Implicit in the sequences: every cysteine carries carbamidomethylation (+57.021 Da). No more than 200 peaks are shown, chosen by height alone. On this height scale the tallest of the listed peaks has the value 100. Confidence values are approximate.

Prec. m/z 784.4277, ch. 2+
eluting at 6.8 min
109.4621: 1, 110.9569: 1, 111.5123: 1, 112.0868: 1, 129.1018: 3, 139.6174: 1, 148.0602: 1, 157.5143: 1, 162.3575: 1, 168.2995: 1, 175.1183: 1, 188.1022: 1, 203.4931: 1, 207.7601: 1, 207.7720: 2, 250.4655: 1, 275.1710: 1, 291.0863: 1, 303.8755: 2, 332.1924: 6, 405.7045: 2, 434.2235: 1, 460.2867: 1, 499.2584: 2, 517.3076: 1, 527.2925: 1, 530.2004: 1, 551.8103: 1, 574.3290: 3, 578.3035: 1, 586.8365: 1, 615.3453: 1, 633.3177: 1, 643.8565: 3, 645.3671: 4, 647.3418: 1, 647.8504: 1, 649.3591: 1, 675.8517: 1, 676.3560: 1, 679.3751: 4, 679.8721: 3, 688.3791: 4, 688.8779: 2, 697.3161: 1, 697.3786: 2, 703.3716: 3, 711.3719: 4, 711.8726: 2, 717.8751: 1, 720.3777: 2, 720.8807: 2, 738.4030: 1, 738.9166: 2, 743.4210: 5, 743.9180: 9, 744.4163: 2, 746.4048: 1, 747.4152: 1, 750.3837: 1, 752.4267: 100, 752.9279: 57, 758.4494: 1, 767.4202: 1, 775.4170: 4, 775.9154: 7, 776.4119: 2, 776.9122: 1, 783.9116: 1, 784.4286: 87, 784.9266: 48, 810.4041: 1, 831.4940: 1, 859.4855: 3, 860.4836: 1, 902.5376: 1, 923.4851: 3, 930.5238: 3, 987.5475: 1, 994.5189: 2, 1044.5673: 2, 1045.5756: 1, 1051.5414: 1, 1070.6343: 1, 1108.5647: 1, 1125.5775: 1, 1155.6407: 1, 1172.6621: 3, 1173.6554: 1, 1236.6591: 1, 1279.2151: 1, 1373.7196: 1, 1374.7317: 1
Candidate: RM(+15.99)GHAGAIIAGGKGGAK (0.90)
Matched intensity: 83%; Backbone bonds with an ion: 11 of 16; From protein: Succinate--CoA ligase [ADP/GDP-forming] subunit alpha, mitochondrial (SUCLG1, P53597); Residues: 296-312; Neutral mass: 1566.841 Da; Order not fixed by the main ion series: R1-H4, A5-A7
Fragment assignments: 275.17 = y3; 332.19 = y4; 460.29 = y5; 517.31 = y6; 574.33 = y7; 645.37 = y8; 758.45 = y9; 1070.63 = y13; 697.32 = b7; 810.40 = b8; 405.70 = b8++; 923.49 = b9; 994.52 = b10; 1051.54 = b11; 1108.56 = b12; 1236.66 = b13; 647.34 = b14++; 675.85 = b15++; 711.37 = b16++; 129.10 = y1-H2O; 434.22 = b4-CH4SO; 633.32 = b7-CH4SO; 746.40 = b8-CH4SO; 859.49 = b9-CH4SO; 930.52 = b10-CH4SO; 987.55 = b11-CH4SO; 1044.57 = b12-CH4SO; 1172.66 = b13-CH4SO; 752.43 = parent-CH4SO++; 775.42 = parent-H2O++; 775.92 = parent-NH3++; 784.43 = parent++; 112.09 = imm R-NH3; 676.36 = b15++ isotope; 711.87 = b16++ isotope; 752.93 = parent-CH4SO++ isotope; 776.41 = parent-NH3++ isotope; 776.91 = parent-NH3++ 2nd isotope; 784.93 = parent++ isotope; 860.48 = b9-CH4SO isotope; 1045.58 = b12-CH4SO isotope; 1173.66 = b13-CH4SO isotope

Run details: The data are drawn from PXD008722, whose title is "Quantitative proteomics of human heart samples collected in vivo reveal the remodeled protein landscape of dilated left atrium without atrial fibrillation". Biological source: Homo sapiens. Conditions of this sample: material: right atrium biopsy; clinical group: mitral valve regurgitation; fraction: 1. Protease for the digest: trypsin. Instrument and fragmentation method: Q Exactive, HCD.